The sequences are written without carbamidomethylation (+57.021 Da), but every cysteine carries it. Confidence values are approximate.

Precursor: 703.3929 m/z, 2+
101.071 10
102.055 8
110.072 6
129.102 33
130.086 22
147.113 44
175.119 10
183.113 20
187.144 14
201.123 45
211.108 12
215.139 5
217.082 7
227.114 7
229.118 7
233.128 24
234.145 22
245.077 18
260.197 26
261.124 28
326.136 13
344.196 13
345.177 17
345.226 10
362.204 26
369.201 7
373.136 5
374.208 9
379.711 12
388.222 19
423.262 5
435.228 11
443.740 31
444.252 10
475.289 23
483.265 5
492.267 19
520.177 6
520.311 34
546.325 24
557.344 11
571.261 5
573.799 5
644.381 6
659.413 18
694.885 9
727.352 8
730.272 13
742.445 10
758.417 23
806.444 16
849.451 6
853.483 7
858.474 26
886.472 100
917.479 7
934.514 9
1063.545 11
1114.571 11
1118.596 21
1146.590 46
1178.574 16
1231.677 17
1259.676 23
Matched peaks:
ion	m/z
y1 +K	147.113
y2 +I	260.197
y3 +Y	423.262
y4 +P	520.311
y7 +SNQ	849.451
b4	444.252
b5 +L	557.344
b7 +SN	758.417
b7 2+	379.711
b8 +Q	886.472
b8 2+	443.740
b9 2+ +P	492.267
b10 +Y	1146.590
b10 2+	573.799
b11 +I	1259.676
y1-H2O	129.102
y1-NH3	130.086
b2-NH3	227.114
b8-NH3 2+	435.228
b9-H2O 2+	483.265
a8	858.474
a10	1118.596
a11	1231.677
parent-NH3 2+	694.885
internal VT-H2O	183.113
internal TL-CO	187.144
internal VT	201.123
internal TL	215.139
internal PY-CO	233.128
internal PY	261.124
internal PYI	374.208
imm Q	101.071
Top candidate: SRVTLSNQPYIK
Chance of being right: 99%
Theoretical neutral mass: 1404.7725 Da | Mass error: -0.9 ppm | Protein's organism: Mus musculus | Order taken from the database: S1-T4, S6-N7
Looks chimeric with: EVDEQM(+15.99)LAIQSK, 2+, precursor 703.85. Ions: b2 229.118, y2 234.145, y3 362.204, y4 475.289, y5 546.325, y6 659.413, y7 806.444, y9 1063.545, y10 1178.574

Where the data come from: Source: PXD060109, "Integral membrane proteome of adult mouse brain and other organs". The analysed material came from Mus musculus. Sample details: genotype: wild type; material: forebrain; extract: integral membrane fraction (carbonate-extracted); time: adult. Digestion was done with trypsin.